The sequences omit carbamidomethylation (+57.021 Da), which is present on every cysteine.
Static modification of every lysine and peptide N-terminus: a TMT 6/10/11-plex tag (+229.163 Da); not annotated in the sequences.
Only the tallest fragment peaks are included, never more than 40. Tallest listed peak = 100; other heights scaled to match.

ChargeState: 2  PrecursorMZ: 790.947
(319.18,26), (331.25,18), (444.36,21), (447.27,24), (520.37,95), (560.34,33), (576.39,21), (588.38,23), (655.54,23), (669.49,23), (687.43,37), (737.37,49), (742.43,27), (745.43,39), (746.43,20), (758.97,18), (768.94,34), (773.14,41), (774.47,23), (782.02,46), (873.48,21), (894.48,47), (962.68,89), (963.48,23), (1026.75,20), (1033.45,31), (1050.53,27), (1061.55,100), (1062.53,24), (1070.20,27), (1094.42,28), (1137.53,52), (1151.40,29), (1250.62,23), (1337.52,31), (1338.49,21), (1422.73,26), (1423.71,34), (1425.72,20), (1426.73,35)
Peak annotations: b9+ = 1061.55, y3+ = 520.37, y10+ = 1137.53, y7+ = 894.48, prec-H2O++ = 782.02, b5+ = 687.43, a4+ or y10-H2O++ = 560.34, y9+ = 1050.53, b9+ iso1 = 1062.53, b5-H2O+ = 669.49, y11+ = 1250.62, b6+ = 774.47, b4+ = 588.38, b2+ = 444.36, b1+ = 331.25
Possible identities:
1) TISGVSTADSGK (99%)
Formula: C61[13C]8H119N15[15N]2O24
Calculated mass: 1579.8823 Da
Matched intensity: 44%
Cleavages seen: 7 of 11
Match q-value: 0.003
Protein: Myomesin-1 (Myom1, Q62234)
Observed mass: 1579.879 Da
Termini: one end was not made by the enzyme

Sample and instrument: The sample was obtained from Mus musculus. Peptides were produced with trypsin as the protease. Fragment spectra were generated by CID and measured on Orbitrap Fusion Lumos. Fragment m/z values are accurate only to about 0.5.